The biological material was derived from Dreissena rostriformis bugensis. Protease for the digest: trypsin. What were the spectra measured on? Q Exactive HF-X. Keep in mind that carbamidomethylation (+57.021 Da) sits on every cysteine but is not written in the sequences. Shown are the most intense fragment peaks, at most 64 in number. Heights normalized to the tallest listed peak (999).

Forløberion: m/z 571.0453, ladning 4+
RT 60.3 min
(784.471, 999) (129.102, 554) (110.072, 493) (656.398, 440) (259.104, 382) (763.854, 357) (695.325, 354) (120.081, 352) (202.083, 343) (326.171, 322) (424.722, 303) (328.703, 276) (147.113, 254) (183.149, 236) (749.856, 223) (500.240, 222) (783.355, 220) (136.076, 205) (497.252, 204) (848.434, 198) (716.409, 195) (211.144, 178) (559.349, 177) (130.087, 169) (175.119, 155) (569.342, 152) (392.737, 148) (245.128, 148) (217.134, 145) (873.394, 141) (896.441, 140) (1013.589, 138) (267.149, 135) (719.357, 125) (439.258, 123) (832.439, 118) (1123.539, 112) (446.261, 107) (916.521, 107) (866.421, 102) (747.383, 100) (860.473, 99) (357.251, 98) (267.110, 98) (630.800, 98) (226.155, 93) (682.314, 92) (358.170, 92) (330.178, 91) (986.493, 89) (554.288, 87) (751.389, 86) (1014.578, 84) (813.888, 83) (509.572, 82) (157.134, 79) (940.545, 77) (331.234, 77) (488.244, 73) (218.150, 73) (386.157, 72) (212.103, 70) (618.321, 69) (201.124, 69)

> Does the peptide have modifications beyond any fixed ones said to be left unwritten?
No, none.

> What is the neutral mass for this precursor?
The expression (m/z − 1.00728) × 4 evaluates to 2280.152 Da.

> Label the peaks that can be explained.
m/z 147.113: y(1) +K
m/z 218.150: y(2) +A
m/z 331.234: y(3) +L
m/z 446.261: y(4) +D
m/z 559.349: y(5) +L
m/z 656.398: y(6) +P
m/z 328.703: y(6)++
m/z 873.394: b(7)
m/z 1123.539: b(9) +LH
m/z 630.800: b(10)++ +H
m/z 695.325: b(11)++ +E
m/z 763.854: b(12)++ +H
m/z 509.572: b(12)+++
m/z 129.102: y(1)-H2O
m/z 130.087: y(1)-NH3
m/z 201.124: a(2)
m/z 326.171: int(PLD)
m/z 439.258: int(PLDL)
m/z 110.072: imm(H)

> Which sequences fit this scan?
LDRETEELHHEHVPLDLAK (very strong)